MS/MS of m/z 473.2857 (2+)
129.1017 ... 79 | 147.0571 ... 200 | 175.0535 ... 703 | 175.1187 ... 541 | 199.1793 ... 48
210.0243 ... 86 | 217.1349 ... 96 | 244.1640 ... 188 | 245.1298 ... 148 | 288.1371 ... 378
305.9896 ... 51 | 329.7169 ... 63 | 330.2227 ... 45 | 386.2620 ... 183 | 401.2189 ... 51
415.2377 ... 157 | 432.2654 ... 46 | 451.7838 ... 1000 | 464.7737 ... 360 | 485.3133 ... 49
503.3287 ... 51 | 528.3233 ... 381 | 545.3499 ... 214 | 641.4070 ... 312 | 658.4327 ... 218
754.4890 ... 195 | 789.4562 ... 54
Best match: [Carbamyl]-MLILTRR 90%
PTMs: carbamylation on the N-terminus
Theoretical neutral mass: 944.5590 Da
Explained intensity: 68%
Peak labels:
129.1017 ... 79 "n/a" | 147.0571 ... 200 "a1" | 175.0535 ... 703 "b1" | 175.1187 ... 541 "y1" | 199.1793 ... 48 "n/a"
210.0243 ... 86 "n/a" | 217.1349 ... 96 "n/a" | 244.1640 ... 188 "n/a" | 245.1298 ... 148 "n/a" | 288.1371 ... 378 "b2"
305.9896 ... 51 "n/a" | 329.7169 ... 63 "y5++" | 330.2227 ... 45 "n/a" | 386.2620 ... 183 "y6++" | 401.2189 ... 51 "b3"
415.2377 ... 157 "y3-NH3" | 432.2654 ... 46 "y3" | 451.7838 ... 1000 "n/a" | 464.7737 ... 360 "parent-NH3++" | 485.3133 ... 49 "n/a"
503.3287 ... 51 "n/a" | 528.3233 ... 381 "y4-NH3" | 545.3499 ... 214 "y4" | 641.4070 ... 312 "y5-NH3" | 658.4327 ... 218 "y5"
754.4890 ... 195 "y6-NH3" | 789.4562 ... 54 "n/a"

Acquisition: For digestion, trypsin was used. The data come from Q Exactive Plus.